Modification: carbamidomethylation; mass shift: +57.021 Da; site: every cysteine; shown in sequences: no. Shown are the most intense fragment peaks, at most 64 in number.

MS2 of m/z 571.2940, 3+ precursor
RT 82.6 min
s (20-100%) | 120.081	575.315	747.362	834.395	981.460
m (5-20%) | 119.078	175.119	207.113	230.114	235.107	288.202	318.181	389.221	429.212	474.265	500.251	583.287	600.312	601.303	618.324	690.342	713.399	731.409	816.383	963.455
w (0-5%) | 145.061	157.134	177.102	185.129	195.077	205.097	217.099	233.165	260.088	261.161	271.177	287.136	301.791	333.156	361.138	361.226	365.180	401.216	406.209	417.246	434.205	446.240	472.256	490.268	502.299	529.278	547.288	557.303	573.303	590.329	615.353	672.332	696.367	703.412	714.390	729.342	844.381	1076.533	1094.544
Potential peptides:
* TQGFLALFSGDTGEIR [confident, 99%]
Chemical formula: C76H118N20O25
Theoretical neutral mass: 1710.8577 Da
From protein: RuvB-like helicase (SMACR_04189, A0A8S8ZG98)
Position in protein: 252-267
Protein's organism: Sordaria macrospora
Ion assignments: imm(F) 120.081 | internal SG 145.061 | internal LA-28 157.134 | y1 175.119 | internal GF-28 177.102 | internal LA 185.129 | internal GF 205.097 | internal FS-28 207.113 | internal FS-18 217.099 | b2 230.114 | internal FL-28 233.165 | internal FS 235.107 | internal SGD 260.088 | internal FL 261.161 | y2-17 271.177 | b3 287.136 | y2 288.202 | internal GFL 318.181 | internal QGF 333.156 | internal SGDT 361.138 | y7-18^2+ 365.180 | internal GFLA 389.221 | a4 406.209 | y3 417.246 | b4 434.205 | internal QGFL 446.240 | y4 474.265 | b5-18 529.278 | b5 547.288 | y5-18 557.303 | y5 575.315 | a6 590.329 | b6-18 600.312 | b6-17 601.303 | b6 618.324 | y6-18 672.332 | y6 690.342 | a7 703.412 | b7-18 713.399 | b7-17 714.390 | b7 731.409 | y7 747.362 | y8-18 816.383 | y8 834.395 | y9-18 963.455 | y9 981.460 | y10-18 1076.533 | y10 1094.544

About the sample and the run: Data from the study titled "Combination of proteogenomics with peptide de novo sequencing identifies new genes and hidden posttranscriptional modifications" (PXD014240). Organism of origin: Sordaria macrospora. Sample details: strain: R19027 (wild type); genotype: wild type; genome: PRJNA391581; material: mycelium; time: 7 days; medium: BMM liquid medium; method: trypsin digestion, pH 8. The digesting enzyme was trypsin.